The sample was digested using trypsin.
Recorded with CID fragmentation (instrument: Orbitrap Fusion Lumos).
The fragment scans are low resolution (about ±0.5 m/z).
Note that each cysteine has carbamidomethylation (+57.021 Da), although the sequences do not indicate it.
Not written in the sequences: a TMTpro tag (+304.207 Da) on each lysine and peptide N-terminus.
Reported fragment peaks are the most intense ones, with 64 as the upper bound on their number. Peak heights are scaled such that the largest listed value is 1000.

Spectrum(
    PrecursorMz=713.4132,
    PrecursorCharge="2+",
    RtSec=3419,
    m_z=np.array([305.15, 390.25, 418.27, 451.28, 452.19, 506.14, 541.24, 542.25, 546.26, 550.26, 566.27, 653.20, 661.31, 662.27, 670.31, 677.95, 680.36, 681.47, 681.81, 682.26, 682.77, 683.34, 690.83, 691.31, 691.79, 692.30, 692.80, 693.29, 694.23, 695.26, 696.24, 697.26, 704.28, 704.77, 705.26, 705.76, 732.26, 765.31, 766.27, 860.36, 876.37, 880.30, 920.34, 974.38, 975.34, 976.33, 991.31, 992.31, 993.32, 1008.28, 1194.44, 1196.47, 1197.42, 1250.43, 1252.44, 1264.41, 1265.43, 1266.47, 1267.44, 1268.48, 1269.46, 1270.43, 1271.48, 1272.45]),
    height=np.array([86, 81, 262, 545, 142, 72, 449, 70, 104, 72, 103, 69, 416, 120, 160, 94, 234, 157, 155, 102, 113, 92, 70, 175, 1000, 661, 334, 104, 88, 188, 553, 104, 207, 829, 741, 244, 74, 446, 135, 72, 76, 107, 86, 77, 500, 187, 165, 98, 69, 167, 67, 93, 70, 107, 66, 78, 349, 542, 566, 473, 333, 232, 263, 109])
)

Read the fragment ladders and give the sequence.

A neutral mass of 1424.812 Da follows from the precursor at m/z 713.4132 with charge 2+.

y-ion series, C-terminus onward, starting at 19.018 (water plus a proton):
y1 451.28: +432.26 = K(+304.21)
y2 566.27: +114.99 = D
y4 765.31: +199.04 = a gap (could be A + Q, in either order)
y5 880.30: +114.99 = D
Step from the final y ion to the whole peptide (MH+): 545.52 = a gap (could be L/I + Q, after taking off the terminal +304.21, in either order)

The b series is read from the N-terminus and starts from a proton (1.007):
b1 418.27: +417.26 = L/I with the terminal +304.21
b2 546.26: +127.99 = Q
b3 661.31: +115.05 = D
b4 732.26: +70.95 = A
b5 860.36: +128.10 = Q
b6 975.34: +114.98 = D
End of the b ladder to MH+ - H2O: 432.47 = K(+304.21)

Peptide: IQDAQDK | calculated mass: 1424.812 Da. Telling L from I takes more than these masses.

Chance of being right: 99%
Matched peaks: y1 451.28, y2 566.27, y4 765.31, y5 880.30, b1 418.27, b2 546.26, b3 661.31, b4 732.26, b5 860.36, b6 975.34, a1 390.25, p-H2O^2+ 704.77, y1 13C 452.19, b3 13C 662.27, y4 13C 766.27, b6 13C 976.33